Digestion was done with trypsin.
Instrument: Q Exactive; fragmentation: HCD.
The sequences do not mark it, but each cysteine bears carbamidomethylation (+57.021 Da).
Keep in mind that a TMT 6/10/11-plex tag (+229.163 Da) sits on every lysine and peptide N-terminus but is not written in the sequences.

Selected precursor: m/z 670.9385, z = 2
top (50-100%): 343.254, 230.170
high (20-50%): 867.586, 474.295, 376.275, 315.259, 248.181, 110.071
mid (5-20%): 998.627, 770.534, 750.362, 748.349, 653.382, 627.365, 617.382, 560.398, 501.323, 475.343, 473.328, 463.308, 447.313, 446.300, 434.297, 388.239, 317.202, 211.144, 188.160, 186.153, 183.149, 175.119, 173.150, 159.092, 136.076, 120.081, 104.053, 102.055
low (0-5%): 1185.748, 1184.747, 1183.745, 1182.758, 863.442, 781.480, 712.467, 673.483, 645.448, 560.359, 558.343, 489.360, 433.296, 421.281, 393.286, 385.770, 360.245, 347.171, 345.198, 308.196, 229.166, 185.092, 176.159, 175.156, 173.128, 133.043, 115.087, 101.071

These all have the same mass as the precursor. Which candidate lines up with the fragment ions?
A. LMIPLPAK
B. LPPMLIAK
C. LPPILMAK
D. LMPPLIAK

D fits best.

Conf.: confident
Peak identities:
- y1, 376.28
- y2, 447.31
- y3, 560.40
- y4, 673.48
- y5, 770.53
- y5^2+, 385.77
- y6, 867.59
- y6^2+, 434.30
- y7, 998.63
- b1, 343.25
- b2, 474.30
- b5, 781.48
- a1, 315.26
- a2, 446.30
- internal PL-CO, 183.15
- internal PL, 211.14
- internal PPL, 308.20
- internal PPLI, 421.28
- immonium M, 104.05
- whole tag, 230.17